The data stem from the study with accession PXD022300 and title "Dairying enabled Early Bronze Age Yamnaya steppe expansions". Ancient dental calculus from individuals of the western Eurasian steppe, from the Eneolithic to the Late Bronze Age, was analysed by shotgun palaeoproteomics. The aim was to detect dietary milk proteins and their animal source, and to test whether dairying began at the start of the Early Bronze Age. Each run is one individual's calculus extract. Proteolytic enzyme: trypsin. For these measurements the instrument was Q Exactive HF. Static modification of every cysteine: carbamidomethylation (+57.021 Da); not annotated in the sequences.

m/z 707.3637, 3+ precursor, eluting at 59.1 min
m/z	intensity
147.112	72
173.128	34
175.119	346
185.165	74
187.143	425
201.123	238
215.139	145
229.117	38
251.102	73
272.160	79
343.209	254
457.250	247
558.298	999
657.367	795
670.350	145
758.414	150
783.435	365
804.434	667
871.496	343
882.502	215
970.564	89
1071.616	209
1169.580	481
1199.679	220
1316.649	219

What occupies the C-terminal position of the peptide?
Arginine, i.e. R.

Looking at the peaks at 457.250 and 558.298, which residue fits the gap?
Delta = 101.048; match: threonine (T) (residue mass 101.048).

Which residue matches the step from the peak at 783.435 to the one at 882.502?
The spacing comes out at 99.067. That corresponds to valine (V), residue mass 99.068.

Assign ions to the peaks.
175.119 y1 +R, 343.209 y3 +PA, 457.250 y4 +N, 558.298 y5 +T, 657.367 y6 +V, 804.434 y7 +F, 670.350 b6, 783.435 b7 +I, 882.502 b8 +V, 1169.580 b11 +GDD, 1316.649 b12 +F, 173.128 int VT-CO, 201.123 int VT, 229.117 int VQ(deam)

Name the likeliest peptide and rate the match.
IGDRVQ(deam)IVGDDFFVTNPAR
Estimated confidence: very likely, 90%
Other contenders: nothing close

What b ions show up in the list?
b6, b7, b8, b11 and b12.